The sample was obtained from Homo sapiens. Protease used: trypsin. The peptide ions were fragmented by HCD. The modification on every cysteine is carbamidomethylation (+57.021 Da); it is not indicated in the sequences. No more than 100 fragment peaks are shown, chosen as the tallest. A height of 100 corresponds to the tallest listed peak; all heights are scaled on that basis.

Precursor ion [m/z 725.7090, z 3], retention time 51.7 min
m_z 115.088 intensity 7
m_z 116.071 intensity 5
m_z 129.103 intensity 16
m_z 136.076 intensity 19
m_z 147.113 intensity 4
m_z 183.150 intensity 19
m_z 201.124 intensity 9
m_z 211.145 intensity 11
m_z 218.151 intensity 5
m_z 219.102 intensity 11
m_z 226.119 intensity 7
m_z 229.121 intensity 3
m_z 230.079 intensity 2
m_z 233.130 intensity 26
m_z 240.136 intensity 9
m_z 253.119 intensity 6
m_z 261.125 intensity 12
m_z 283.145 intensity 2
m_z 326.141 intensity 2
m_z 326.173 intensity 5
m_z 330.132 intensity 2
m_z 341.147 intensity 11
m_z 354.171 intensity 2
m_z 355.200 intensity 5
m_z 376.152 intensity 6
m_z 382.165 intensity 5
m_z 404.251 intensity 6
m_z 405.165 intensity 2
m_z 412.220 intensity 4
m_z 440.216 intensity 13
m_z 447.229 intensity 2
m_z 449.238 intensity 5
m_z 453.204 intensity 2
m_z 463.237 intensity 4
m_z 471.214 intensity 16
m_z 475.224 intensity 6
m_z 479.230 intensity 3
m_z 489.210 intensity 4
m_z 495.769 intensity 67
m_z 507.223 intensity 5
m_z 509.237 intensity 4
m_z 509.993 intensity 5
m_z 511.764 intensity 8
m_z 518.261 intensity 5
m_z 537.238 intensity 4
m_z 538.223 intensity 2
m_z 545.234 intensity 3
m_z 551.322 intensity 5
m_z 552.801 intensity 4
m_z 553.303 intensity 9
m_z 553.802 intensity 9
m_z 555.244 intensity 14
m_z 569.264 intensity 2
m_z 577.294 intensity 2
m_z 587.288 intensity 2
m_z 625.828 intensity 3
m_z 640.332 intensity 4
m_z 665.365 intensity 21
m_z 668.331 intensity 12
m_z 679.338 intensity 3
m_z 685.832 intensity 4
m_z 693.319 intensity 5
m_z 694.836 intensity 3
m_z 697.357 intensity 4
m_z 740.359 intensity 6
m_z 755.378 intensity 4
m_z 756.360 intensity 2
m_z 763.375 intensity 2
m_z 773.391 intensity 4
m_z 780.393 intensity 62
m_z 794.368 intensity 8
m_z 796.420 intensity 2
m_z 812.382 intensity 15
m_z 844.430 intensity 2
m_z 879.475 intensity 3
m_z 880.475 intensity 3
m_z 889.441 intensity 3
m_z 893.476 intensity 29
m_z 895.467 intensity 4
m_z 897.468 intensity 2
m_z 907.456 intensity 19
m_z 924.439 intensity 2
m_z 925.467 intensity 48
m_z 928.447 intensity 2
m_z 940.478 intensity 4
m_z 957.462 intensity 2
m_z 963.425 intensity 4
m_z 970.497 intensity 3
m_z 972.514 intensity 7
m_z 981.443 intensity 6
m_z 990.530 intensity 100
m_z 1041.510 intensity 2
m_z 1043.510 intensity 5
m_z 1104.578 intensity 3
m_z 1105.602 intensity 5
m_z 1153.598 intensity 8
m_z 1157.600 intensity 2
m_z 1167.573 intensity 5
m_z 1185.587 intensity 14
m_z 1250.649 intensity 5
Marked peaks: y1 +K (147.11); y2 +A (218.15); y4 +SV (404.25); y5 +F (551.32); y6 +N (665.37); y7 +N[Deamidated] (780.39); y8 +L (893.48); y9 +P (990.53); y9++ (495.77); y10 +Y (1153.60); y11 +P (1250.65); y11++ (625.83); b3 +EKP (355.20); b6 +QDV (697.36); b7 +D (812.38); b8 +L (925.47); b8++ (463.24); b9++ +P (511.76); b10 +Y (1185.59); y1-H2O (129.10); y2-NH3 (201.12); y9-H2O (972.51); b2-H2O (240.14); b4-H2O++ (233.13); b6-H2O (679.34); b7-H2O (794.37); b8-H2O (907.46); b10-H2O (1167.57); a8 (897.47); internal LP-CO (183.15); internal LP (211.15); internal PQ (226.12); internal DL (229.12); internal N[Deamidated]N (230.08); internal PY (261.13); internal DLP (326.17); internal DVD (330.13); internal PQD (341.15); internal PQDV (440.22); internal PQDVD (555.24); internal PLN[Deamidated]NF (587.29); internal PQDVDL (668.33); immonium Y (136.08)
Best candidate: EKPQDVDLPYPLN[Deamidated]NFSVAK, probability 98%
Share of listed intensity explained: 74%
Bond coverage: 13 of 18
Source protein: RAC-gamma serine/threonine-protein kinase (AKT3, Q9Y243)
Residues: 40-58
Measured neutral mass: 2174.105 Da
Residues the ladder does not order: E1-P3, Q4-V6, S16-V17